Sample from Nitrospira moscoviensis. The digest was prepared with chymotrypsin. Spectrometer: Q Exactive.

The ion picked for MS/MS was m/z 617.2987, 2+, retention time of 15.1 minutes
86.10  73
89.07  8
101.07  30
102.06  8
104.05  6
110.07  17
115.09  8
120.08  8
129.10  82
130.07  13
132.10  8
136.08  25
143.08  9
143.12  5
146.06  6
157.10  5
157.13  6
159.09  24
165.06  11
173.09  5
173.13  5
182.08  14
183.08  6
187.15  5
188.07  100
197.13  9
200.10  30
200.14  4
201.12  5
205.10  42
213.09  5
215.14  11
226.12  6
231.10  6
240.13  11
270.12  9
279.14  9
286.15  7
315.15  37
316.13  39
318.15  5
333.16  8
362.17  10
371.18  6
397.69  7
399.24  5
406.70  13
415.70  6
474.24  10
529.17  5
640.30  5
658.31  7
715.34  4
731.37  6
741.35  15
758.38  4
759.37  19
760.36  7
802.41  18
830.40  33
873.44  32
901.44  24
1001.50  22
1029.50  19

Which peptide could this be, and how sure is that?
ERSTPSTAAQW - 0.99

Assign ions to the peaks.
| m/z | ion |
|---|---|
| 205.10 | y1 |
| 316.13 | y2-NH3 |
| 315.15 | y2-H2O |
| 830.40 | b8 |
| 873.44 | a9 |
| 101.07 | immonium Q |
| 901.44 | b9 |
| 159.09 | immonium W |
| 1001.50 | a10 |
| 1029.50 | b10 |
| 759.37 | b7 |
| 802.41 | a8 |
| 741.35 | b7-H2O |
| 406.70 | b8-H2O(2+) |
| 474.24 | b4 |
| 102.06 | a1 |
| 333.16 | y2 |
| 658.31 | b6 |
| 760.36 | y7 |
| 286.15 | b2 |
| 415.70 | b8(2+) |
| 731.37 | a7 |
| 371.18 | b7-H2O(2+) |
| 640.30 | b6-H2O |